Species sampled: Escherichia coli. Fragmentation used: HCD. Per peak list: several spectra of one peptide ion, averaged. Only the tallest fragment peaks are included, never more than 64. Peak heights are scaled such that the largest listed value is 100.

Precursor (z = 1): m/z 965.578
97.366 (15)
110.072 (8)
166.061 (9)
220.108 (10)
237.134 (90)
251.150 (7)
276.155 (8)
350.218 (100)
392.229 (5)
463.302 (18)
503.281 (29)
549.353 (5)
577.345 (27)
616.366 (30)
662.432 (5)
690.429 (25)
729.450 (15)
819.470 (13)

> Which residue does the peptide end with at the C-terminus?
It is lysine (K).

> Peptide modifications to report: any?
No, none to report.

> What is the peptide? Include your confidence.
VHIINLEK
Reliability: almost certain, 99%
Other contenders: none found

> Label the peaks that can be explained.
110.072 = imm. H; 237.134 = b2; 251.150 = int(HI); 276.155 = y2; 350.218 = b3; 463.302 = b4; 503.281 = y4; 549.353 = a5; 577.345 = b5; 616.366 = y5; 662.432 = a6; 690.429 = b6; 729.450 = y6; 819.470 = b7

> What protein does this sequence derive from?
Small ribosomal subunit protein uS2 (rpsB, P0A7V0), residues 38 to 45.